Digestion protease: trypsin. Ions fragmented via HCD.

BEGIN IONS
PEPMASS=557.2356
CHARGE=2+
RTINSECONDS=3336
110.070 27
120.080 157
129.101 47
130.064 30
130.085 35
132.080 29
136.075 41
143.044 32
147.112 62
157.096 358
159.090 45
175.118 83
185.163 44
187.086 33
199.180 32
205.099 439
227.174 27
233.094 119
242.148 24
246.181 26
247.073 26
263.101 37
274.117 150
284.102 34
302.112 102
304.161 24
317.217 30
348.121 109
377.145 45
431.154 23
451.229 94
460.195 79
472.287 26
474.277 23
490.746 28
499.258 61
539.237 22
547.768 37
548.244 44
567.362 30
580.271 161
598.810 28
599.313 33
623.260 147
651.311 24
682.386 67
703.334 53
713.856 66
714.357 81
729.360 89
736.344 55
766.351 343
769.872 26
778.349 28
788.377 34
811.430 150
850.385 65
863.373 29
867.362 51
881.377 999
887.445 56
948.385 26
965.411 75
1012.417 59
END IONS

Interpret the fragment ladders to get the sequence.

The 2+ precursor ion, m/z 557.2356, has neutral mass 1112.457 Da.

The y series is read from the C-terminus and starts from water plus a proton (19.018):
y1 175.118: +156.100 = R
y2 304.161: +129.043 = E
y3 451.229: +147.068 = F
y4 580.271: +129.042 = E
y5 766.351: +186.080 = W
y6 881.377: +115.026 = D
y7 1012.417: +131.040 = M
Last y -> MH+ (whole peptide): 101.05 = T

The b series goes from the N-terminus, and its starting value is a proton (1.007):
b2 233.094: +232.087 = a mass that would fit M + T
b3 348.121: +115.027 = D

Assigned peptide TMDWEFER, theoretical mass 1112.460 Da.

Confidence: almost certain
Peak annotations: immonium F at 120.080, immonium W at 159.090, y1 at 175.118, a2 at 205.099, b2 at 233.094, MD internal at 247.073, DW-CO internal at 274.117, DW internal at 302.112, y2 at 304.161, b3 at 348.121, DWE internal at 431.154, y3 at 451.229, y4 at 580.271, y5 at 766.351, y6-H2O at 863.373, y6 at 881.377, y7 at 1012.417